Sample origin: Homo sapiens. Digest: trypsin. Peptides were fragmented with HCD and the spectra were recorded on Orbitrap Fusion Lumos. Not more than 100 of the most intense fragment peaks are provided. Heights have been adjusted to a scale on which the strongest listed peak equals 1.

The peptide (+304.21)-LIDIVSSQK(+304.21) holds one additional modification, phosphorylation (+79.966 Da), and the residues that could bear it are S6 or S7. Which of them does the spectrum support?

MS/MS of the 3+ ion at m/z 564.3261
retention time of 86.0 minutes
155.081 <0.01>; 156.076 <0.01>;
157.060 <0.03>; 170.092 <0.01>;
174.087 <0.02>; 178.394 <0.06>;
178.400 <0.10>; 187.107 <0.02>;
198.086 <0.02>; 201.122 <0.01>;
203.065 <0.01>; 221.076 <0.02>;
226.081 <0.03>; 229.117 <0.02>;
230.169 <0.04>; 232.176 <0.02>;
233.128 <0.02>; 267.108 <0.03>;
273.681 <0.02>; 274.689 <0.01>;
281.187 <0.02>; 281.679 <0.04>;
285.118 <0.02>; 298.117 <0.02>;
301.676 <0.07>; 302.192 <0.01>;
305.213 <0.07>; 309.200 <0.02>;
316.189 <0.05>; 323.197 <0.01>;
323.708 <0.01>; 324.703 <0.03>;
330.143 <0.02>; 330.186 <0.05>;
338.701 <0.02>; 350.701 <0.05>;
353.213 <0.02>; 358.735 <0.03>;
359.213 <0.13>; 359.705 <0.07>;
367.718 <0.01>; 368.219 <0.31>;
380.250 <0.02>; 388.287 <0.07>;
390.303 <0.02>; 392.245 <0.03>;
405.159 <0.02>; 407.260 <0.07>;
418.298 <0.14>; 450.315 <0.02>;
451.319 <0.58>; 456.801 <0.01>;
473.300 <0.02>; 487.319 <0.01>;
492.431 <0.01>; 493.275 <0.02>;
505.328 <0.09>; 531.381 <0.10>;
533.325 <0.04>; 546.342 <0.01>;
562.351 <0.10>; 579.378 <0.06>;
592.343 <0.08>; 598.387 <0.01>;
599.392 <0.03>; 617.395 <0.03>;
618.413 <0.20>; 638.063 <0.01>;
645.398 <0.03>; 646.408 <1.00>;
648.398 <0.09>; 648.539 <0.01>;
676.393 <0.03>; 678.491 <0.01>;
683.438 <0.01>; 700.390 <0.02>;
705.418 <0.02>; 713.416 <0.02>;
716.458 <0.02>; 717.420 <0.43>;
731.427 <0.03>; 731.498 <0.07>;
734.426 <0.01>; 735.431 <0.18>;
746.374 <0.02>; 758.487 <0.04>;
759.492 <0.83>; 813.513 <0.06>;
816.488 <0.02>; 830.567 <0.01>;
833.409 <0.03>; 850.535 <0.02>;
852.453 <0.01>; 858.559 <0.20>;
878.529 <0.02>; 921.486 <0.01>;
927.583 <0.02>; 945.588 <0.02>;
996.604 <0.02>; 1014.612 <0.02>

It is S7, and not S6, that fits y3 at 746.374 and b6 at 945.588. The modification is placed on S7, which gives (+304.21)-LIDIVSS(+79.97)QK(+304.21).

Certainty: 0.99
Peak assignments:
187.107 → internal VS
201.122 → internal ID-CO
229.117 → internal ID
281.679 → y2-NH3++
305.213 → tag ion
324.703 → y3-H3PO4++
368.219 → y4-H3PO4++
390.303 → a1
418.298 → b1
451.319 → y1
531.381 → b2
562.351 → y2-NH3
579.378 → y2
618.413 → a3
646.408 → b3
648.398 → y3-H3PO4
731.498 → a4
735.431 → y4-H3PO4
746.374 → y3
759.492 → b4
830.567 → a5
833.409 → y4
858.559 → b5
927.583 → b6-H2O
945.588 → b6
1014.612 → b7-H3PO4